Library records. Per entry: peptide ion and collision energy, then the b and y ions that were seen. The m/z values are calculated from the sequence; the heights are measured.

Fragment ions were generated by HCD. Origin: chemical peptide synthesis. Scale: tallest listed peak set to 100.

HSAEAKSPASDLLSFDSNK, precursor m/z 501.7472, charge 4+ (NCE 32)
131.081  1 y2^2, 147.113  15 y1, 225.098  22 b2, 261.156  12 y2, 293.815  2 b9^3, 296.135  2 b3,
305.645  2 y5^2, 348.188  24 y3, 356.175  2 b7^2, 404.701  2 b8^2, 425.178  7 b4, 440.220  8 b9^2,
463.215  38 y4, 483.736  7 b10^2, 496.215  10 b5, 541.249  93 b11^2, 597.791  44 b12^2, 598.793  11 y11^2,
610.283  33 y5, 624.310  12 b6, 654.333  2 b13^2, 697.315  100 y6, 711.342  8 b7, 810.399  16 y7

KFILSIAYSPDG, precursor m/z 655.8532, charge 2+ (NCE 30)
191.066  3 y2, 276.171  1 b2, 288.119  100 y3, 375.151  26 y4, 387.250  1 b7^2, 389.255  5 b3,
468.781  1 b8^2, 502.339  7 b4, 512.297  2 b9^2, 538.214  2 y5, 560.824  1 b10^2, 589.371  5 b5,
609.251  2 y6, 702.455  9 b6, 722.336  1 y7, 773.492  10 b7, 936.555  12 b8, 1023.587  19 b9

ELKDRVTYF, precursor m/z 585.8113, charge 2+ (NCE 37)
166.086  57 y1, 243.134  3 b2, 329.150  26 y2, 464.748  13 y7^2, 503.272  5 b8^2, 521.290  2 y8^2,
642.357  12 b5, 685.367  22 y5, 741.425  3 b6, 800.394  73 y6, 842.473  11 b7, 928.489  100 y7,
1005.536  9 b8, 1041.573  5 y8

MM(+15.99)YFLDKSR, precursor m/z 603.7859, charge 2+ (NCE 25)
175.119  8 y1, 262.151  12 y2, 279.083  47 b2, 390.246  36 y3, 442.146  57 b3, 464.748  32 y7^2,
505.273  31 y4, 589.215  12 b4, 618.357  43 y5, 702.299  3 b5, 765.425  86 y6, 817.326  13 b6,
928.489  100 y7

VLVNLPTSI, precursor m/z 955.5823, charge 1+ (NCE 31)
132.102  1 y1, 213.160  32 b2, 219.134  8 y2, 312.228  14 b3, 320.182  6 y3, 417.234  100 y4,
426.271  43 b4, 530.318  17 y5, 539.355  31 b5, 636.408  2 b6, 644.361  1 y6, 737.456  1 b7,
743.430  1 y7, 824.488  1 b8

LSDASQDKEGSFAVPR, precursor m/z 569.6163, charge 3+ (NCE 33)
175.119  16 y1, 201.123  42 b2, 272.172  53 y2, 295.176  6 y5^2, 316.150  16 b3, 371.240  19 y3,
387.187  5 b4, 442.277  31 y4, 495.772  9 y9^2, 553.285  18 y10^2, 589.346  15 y5, 617.315  11 y11^2,
660.831  48 y12^2, 676.378  6 y6, 696.349  42 y13^2, 733.399  42 y7, 753.863  77 y14^2, 797.379  100 y15^2,
862.442  33 y8, 990.537  13 y9, 1105.564  10 y10

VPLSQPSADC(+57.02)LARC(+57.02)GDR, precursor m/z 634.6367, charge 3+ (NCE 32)
175.119  12 y1, 197.128  13 b2, 310.213  2 b3, 347.167  1 y3, 397.245  3 b4, 504.229  21 y8^2,
507.198  1 y4, 525.303  3 b5, 561.743  2 y9^2, 597.261  3 y10^2, 640.777  5 y11^2, 689.304  100 y12^2,
753.333  12 y13^2, 796.849  84 y14^2, 853.391  49 y15^2, 901.917  15 y16^2, 1007.451  1 y8

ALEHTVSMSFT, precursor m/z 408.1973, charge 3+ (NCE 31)
120.066  100 y1, 185.128  55 b2, 267.134  25 y2, 451.230  35 b4, 552.278  62 b5, 651.346  30 b6,
738.378  68 b7

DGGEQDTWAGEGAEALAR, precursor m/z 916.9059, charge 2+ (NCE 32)
173.056  4 b2, 175.119  14 y1, 230.077  14 b3, 246.156  12 y2, 359.120  16 b4, 359.240  8 y3,
430.277  17 y4, 487.178  9 b5, 559.320  8 y5, 602.205  6 b6, 630.357  5 y6, 687.378  40 y7,
703.253  6 b7, 816.421  12 y8, 873.442  95 y9, 889.332  2 b8, 944.480  100 y10, 960.369  2 b9,
1130.559  53 y11, 1231.607  32 y12, 1346.634  25 y13, 1474.692  5 y14

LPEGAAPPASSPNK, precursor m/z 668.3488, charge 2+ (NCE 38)
147.113  7 y1, 211.144  12 b2, 261.156  4 y2, 340.187  5 b3, 358.208  21 y3, 397.208  4 b4,
399.211  8 y8^2, 445.241  12 y4, 468.245  5 b5, 532.273  6 y5, 539.282  5 b6, 611.807  7 y13^2,
700.362  20 y7, 797.415  100 y8, 868.452  19 y9, 939.489  4 y10, 996.511  19 y11, 1125.553  14 y12

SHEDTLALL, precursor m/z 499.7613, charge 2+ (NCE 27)
132.102  36 y1, 225.098  4 b2, 245.186  31 y2, 342.153  2 b6^2, 354.141  4 b3, 377.672  6 b7^2,
434.214  9 b8^2, 469.168  3 b4, 570.215  12 b5, 683.299  31 b6, 754.337  100 b7, 867.421  22 b8

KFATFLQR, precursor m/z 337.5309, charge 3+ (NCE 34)
175.119  72 y1, 208.634  3 y3^2, 276.171  7 b2, 303.178  100 y2, 347.208  11 b3, 416.262  75 y3,
448.255  10 b4, 563.330  8 y4, 595.324  7 b5

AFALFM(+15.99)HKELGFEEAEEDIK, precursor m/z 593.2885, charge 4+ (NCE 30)
147.113  59 y1, 219.113  78 b2, 260.197  85 y2, 290.150  57 b3, 352.677  8 y6^2, 375.224  25 y3,
403.234  12 b4, 504.266  60 y4, 546.271  9 b9^2, 550.302  10 b5, 556.269  4 b14^3, 602.813  4 b10^2,
631.324  10 b11^2, 633.309  99 y5, 694.335  6 y17^3, 704.346  100 y6, 704.858  23 b12^2, 718.014  18 y18^3,
769.379  45 b13^2, 833.389  45 y7, 833.900  33 b14^2, 834.397  53 b7, 837.404  5 y14^2, 869.419  8 b15^2,
962.431  11 y8, 984.456  7 y16^2, 1091.534  5 b9, 1166.521  5 y10

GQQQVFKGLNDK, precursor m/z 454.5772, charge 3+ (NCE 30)
147.113  20 y1, 186.087  65 b2, 262.140  18 y2, 314.146  7 b3, 337.695  24 y6^2, 376.183  21 y3,
411.229  37 y7^2, 437.233  3 b8^2, 460.764  25 y8^2, 489.267  8 y4, 524.793  16 y9^2, 546.288  100 y5,
588.822  24 y10^2, 674.383  40 y6, 821.452  48 y7, 920.520  23 y8